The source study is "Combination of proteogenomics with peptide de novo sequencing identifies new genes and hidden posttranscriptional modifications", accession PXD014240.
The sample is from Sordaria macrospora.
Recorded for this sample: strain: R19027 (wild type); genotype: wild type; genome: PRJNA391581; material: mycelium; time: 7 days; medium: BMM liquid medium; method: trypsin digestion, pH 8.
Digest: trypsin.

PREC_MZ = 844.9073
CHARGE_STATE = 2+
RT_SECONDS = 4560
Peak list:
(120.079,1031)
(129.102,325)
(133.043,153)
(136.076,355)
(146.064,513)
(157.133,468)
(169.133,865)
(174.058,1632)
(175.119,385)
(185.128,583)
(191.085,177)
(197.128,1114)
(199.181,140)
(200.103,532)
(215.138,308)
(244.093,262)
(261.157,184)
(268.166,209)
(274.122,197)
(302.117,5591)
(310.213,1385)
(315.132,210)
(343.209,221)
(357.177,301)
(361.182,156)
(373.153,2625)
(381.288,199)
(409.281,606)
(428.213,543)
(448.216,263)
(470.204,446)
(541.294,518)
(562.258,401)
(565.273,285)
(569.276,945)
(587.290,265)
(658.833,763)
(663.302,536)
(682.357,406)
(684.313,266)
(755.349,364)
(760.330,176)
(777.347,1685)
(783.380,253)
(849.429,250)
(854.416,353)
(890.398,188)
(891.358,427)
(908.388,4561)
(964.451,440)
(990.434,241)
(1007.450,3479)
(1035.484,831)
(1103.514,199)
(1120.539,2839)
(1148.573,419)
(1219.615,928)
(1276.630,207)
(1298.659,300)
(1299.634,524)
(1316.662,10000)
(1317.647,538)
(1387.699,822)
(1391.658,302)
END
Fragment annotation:
  175.119 y1 +R
  361.182 y3 +GE
  448.216 y4 +S
  562.258 y5 +N
  663.302 y6 +T
  777.347 y7 +N
  908.388 y8 +M
  1007.450 y9 +V
  1120.539 y10 +L
  1219.615 y11 +V
  1316.662 y12 +P
  658.833 y12^2
  1387.699 y13 +A
  174.058 b1 +[Acetyl]-M
  302.117 b2 +Q
  373.153 b3 +A
  470.204 b4 +P
  569.276 b5 +V
  682.357 b6 +L
  891.358 y8-NH3
  990.434 y9-NH3
  1103.514 y10-NH3
  1298.659 y12-H2O
  1299.634 y12-NH3
  146.064 a1
  274.122 a2
  169.133 internal PV-CO
  197.128 internal PV
  200.103 internal QA
  268.166 internal APV
  310.213 internal PVL
  409.281 internal PVLV
Top candidate: [Acetyl]-MQAPVLVMNTNSGER 0.99
Mods: acetylation on the N-terminus
Elemental formula: C69H117N21O24S2
Monoisotopic mass: 1687.8022 Da
Mass error: -1.3 ppm
Backbone bonds with an ion: 13 of 14
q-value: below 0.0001
Organism: Sordaria macrospora
Neutral mass: 1687.800 Da